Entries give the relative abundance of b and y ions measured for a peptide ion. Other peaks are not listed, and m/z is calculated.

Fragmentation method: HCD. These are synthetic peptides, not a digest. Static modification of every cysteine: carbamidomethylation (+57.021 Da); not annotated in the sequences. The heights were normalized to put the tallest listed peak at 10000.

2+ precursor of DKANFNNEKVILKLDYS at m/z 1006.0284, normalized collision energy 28
106.050 <338> "y1" | 244.129 <1065> "b2" | 269.113 <1322> "y2" | 429.209 <751> "b4" |
497.224 <804> "y4" | 576.278 <864> "b5" | 625.319 <3774> "y5" | 693.872 <1854> "b12^2" |
738.403 <2306> "y6" | 757.920 <3586> "b13^2" | 814.462 <6196> "b14^2" | 851.487 <856> "y7" |
871.975 <10000> "b15^2" | 884.467 <2605> "y15^2" | 948.515 <4973> "y16^2" | 953.507 <8979> "b16^2" |
1061.501 <969> "b9" | 1160.569 <1422> "b10" | 1273.654 <1987> "b11" | 1386.738 <1437> "b12"

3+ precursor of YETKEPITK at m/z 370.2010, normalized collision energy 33
147.113 <5264> "y1" | 229.652 <1343> "y4^2" | 248.160 <10000> "y2" | 293.113 <1508> "b2" |
358.221 <645> "y6^2" | 361.245 <1444> "y3" | 394.161 <336> "b3" | 408.745 <594> "y7^2" |
458.297 <3896> "y4" | 587.340 <1213> "y5" | 651.298 <369> "b5" | 715.435 <582> "y6"

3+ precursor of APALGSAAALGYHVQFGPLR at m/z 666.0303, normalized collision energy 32
169.097 <6465> "b2" | 175.119 <1265> "y1" | 240.134 <7534> "b3" | 353.218 <1914> "b4" |
410.240 <787> "b5" | 442.277 <2015> "y4" | 477.269 <1149> "y8^2" | 558.801 <782> "y9^2" |
587.312 <2417> "y10^2" | 589.346 <1166> "y5" | 643.854 <1134> "y11^2" | 679.372 <3723> "y12^2" |
714.891 <2059> "y13^2" | 717.404 <2465> "y6" | 750.410 <2632> "y14^2" | 793.926 <2546> "y15^2" |
816.473 <2664> "y7" | 822.436 <10000> "y16^2" | 878.978 <4651> "y17^2" | 914.497 <5562> "y18^2" |
953.532 <1990> "y8" | 1116.595 <764> "y9" | 1173.616 <4387> "y10" | 1286.700 <1106> "y11"

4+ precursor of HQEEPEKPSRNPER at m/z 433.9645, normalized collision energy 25
175.119 <415> "y1" | 201.111 <128> "y3^2" | 262.609 <92> "b4^2" | 266.125 <807> "b2" |
285.819 <380> "y7^3" | 311.135 <69> "b5^2" | 328.518 <330> "y8^3" | 336.183 <45> "y5^2" |
371.532 <33> "y9^3" | 379.699 <204> "y6^2" | 395.167 <945> "b3" | 401.214 <271> "y3" |
403.883 <4453> "y10^3" | 406.867 <175> "b10^3" | 428.225 <10000> "y7^2" | 439.704 <35> "b7^2" |
444.881 <204> "b11^3" | 446.897 <267> "y11^3" | 489.911 <446> "y12^3" | 492.273 <2069> "y8^2" |
515.257 <135> "y4" | 520.246 <320> "b13^3" | 524.210 <3101> "b4" | 532.597 <1272> "y13^3" |
556.794 <959> "y9^2" | 605.320 <1847> "y10^2" | 621.263 <104> "b5" | 666.818 <43> "b11^2" |
669.842 <225> "y11^2" | 734.363 <104> "y12^2" | 750.305 <1349> "b6" | 878.400 <67> "b7"

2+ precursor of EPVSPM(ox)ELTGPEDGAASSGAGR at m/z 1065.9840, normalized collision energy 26
175.119 <350> "y1" | 232.140 <624> "y2" | 360.199 <748> "y4" | 413.203 <1147> "b4" |
447.231 <872> "y5" | 534.263 <1689> "y6" | 605.300 <1432> "y7" | 657.291 <469> "b6" |
676.337 <409> "y8" | 733.359 <1892> "y9" | 786.334 <645> "b7" | 848.386 <1105> "y10" |
859.886 <10000> "y18^2" | 899.418 <809> "b8" | 903.402 <5117> "y19^2" | 952.936 <494> "y20^2" |
1000.466 <629> "b9" | 1001.463 <1214> "y21^2" | 1057.487 <2690> "b10" | 1074.481 <3293> "y12" |
1131.503 <7002> "y13" | 1232.550 <5620> "y14" | 1345.634 <1725> "y15" | 1474.677 <1099> "y16" |
1718.765 <1967> "y18" | 1805.797 <541> "y19"

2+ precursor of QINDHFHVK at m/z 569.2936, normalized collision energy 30
147.113 <6211> "y1" | 242.150 <1808> "b2" | 246.181 <5127> "y2" | 334.187 <1465> "y5^2" |
383.240 <3679> "y3" | 446.707 <1176> "b7^2" | 448.722 <2026> "y7^2" | 496.241 <1163> "b8^2" |
505.264 <1153> "y8^2" | 530.309 <3198> "y4" | 667.367 <4504> "y5" | 755.347 <385> "b6" |
782.394 <1874> "y6" | 892.406 <1137> "b7" | 896.437 <10000> "y7" | 991.474 <967> "b8" |
1009.521 <464> "y8"

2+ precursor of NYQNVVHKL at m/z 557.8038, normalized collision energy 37
132.102 <253> "y1" | 260.197 <6494> "y2" | 278.114 <2549> "b2" | 397.256 <10000> "y3" |
406.172 <2421> "b3" | 419.251 <225> "y7^2" | 496.324 <2888> "y4" | 500.782 <630> "y8^2" |
520.215 <618> "b4" | 595.393 <1332> "y5" | 619.283 <658> "b5" | 709.436 <3381> "y6" |
837.494 <1871> "y7" | 1000.557 <252> "y8"

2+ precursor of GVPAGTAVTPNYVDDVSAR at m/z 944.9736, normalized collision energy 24
157.097 <38> "b2" | 175.119 <58> "y1" | 246.156 <28> "y2" | 254.150 <110> "b3" |
325.187 <102> "b4" | 333.188 <181> "y3" | 382.208 <161> "b5" | 432.257 <188> "y4" |
483.256 <317> "b6" | 547.283 <214> "y5" | 554.293 <545> "b7" | 568.273 <82> "y10^2" |
618.796 <66> "y11^2" | 653.362 <706> "b8" | 662.310 <138> "y6" | 703.849 <16> "y13^2" |
754.409 <784> "b9" | 761.379 <142> "y7" | 782.884 <106> "y15^2" | 818.402 <41> "y16^2" |
866.929 <10000> "y17^2" | 916.463 <40> "y18^2" | 924.442 <68> "y8" | 1038.485 <106> "y9" |
1128.568 <38> "b12" | 1135.538 <2993> "y10" | 1227.637 <36> "b13" | 1236.585 <2825> "y11" |
1335.654 <1293> "y12" | 1342.664 <21> "b14" | 1406.691 <762> "y13" | 1457.691 <20> "b15" |
1507.739 <242> "y14" | 1556.759 <33> "b16" | 1564.760 <328> "y15" | 1635.797 <139> "y16" |
1732.850 <88> "y17"

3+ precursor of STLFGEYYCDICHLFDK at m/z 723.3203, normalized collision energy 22
189.087 <2891> "b2" | 302.171 <1915> "b3" | 449.239 <977> "b4" | 685.797 <452> "y10^2" |
767.329 <1324> "y11^2" | 831.850 <961> "y12^2" | 860.361 <10000> "y13^2" | 933.895 <9614> "y14^2" |
990.437 <6304> "y15^2"

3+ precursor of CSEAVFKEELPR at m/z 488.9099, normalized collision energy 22
175.119 <561> "y1" | 248.070 <2306> "b2" | 272.172 <899> "y2" | 377.113 <811> "b3" |
385.256 <1515> "y3" | 386.222 <1910> "y6^2" | 459.756 <3730> "y7^2" | 509.290 <2551> "y8^2" |
514.298 <1510> "y4" | 544.809 <5908> "y9^2" | 547.218 <867> "b5" | 609.330 <10000> "y10^2" |
643.341 <3352> "y5" | 652.846 <5493> "y11^2"